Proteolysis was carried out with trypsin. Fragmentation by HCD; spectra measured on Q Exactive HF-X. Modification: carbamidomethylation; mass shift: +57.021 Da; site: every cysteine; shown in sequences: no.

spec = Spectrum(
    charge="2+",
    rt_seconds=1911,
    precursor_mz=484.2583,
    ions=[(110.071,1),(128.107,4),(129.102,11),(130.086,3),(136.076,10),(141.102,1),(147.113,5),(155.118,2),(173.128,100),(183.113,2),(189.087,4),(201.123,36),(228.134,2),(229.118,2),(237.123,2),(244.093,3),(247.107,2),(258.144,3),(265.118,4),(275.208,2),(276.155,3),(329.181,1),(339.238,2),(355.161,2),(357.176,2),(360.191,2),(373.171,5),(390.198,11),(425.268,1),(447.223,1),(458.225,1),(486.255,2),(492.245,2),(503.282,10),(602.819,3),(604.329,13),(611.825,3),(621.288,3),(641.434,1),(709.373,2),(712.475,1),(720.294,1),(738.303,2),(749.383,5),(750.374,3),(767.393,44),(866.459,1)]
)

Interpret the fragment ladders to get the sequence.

With a charge of 2+, the precursor at m/z 484.2583 amounts to 966.502 Da as a neutral molecule.

y series, reading in from the C-terminus, initial value water plus a proton (19.018):
y1 147.113: +128.095 = K
y2 276.155: +129.042 = E
y3 390.198: +114.043 = N
y4 503.282: +113.084 = L/I
y5 604.329: +101.047 = T
y6 767.393: +163.064 = Y
y7 866.459: +99.066 = V
Between the last y ion and the whole peptide (MH+): 101.05 = T

For the matched peptide, TVYTLNEK, the calculated mass is 966.502 Da. The mass differences alone cannot distinguish L from I.

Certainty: very strong
Annotated peaks:
129.102,y1-H2O
130.086,y1-NH3
136.076,immonium Y
147.113,y1
173.128,a2
183.113,b2-H2O
201.123,b2
228.134,internal LN
237.123,internal YT-CO
244.093,internal NE
247.107,internal YT-H2O
258.144,y2-H2O
265.118,internal YT
276.155,y2
329.181,internal TLN
357.176,internal LNE
373.171,y3-NH3
390.198,y3
447.223,b4-H2O
458.225,internal TLNE
486.255,y4-NH3
492.245,internal YTLN
503.282,y4
604.329,y5
749.383,y6-H2O
767.393,y6
866.459,y7